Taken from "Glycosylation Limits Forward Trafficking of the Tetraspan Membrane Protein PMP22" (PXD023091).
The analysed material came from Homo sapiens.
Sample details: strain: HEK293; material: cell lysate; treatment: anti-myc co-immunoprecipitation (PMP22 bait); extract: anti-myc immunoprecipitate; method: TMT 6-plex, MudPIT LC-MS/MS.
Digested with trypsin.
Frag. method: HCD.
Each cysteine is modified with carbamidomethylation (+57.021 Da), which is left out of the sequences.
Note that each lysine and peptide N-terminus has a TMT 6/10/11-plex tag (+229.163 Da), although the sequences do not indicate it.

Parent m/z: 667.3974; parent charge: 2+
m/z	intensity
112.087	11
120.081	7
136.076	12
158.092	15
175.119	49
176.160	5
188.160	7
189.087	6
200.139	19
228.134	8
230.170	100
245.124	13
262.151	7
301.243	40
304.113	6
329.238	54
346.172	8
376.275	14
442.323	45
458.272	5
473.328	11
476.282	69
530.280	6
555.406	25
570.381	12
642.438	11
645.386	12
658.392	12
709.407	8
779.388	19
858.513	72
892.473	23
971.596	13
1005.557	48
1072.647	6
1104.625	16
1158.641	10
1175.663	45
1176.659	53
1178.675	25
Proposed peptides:
1. VLISTDLTSR	99%
Calculated mass: 1332.7816 Da | Precursor error: -1.0 ppm | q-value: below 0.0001 | Species: Homo sapiens | Precursor neutral mass: 1332.780 Da
Ion assignments: 175.119 y1 | 262.151 y2 | 476.282 y4 | 779.388 y7 | 892.473 y8 | 1005.557 y9 | 329.238 b1 | 442.323 b2 | 555.406 b3 | 642.438 b4 | 858.513 b6 | 971.596 b7 | 1072.647 b8 | 158.092 y1-NH3 | 245.124 y2-NH3 | 346.172 y3-NH3 | 458.272 y4-H2O | 301.243 a1 | 658.392 parent-H2O 2+ | 189.087 int ST | 304.113 int STD | 112.087 immonium R-NH3 | 230.170 whole tag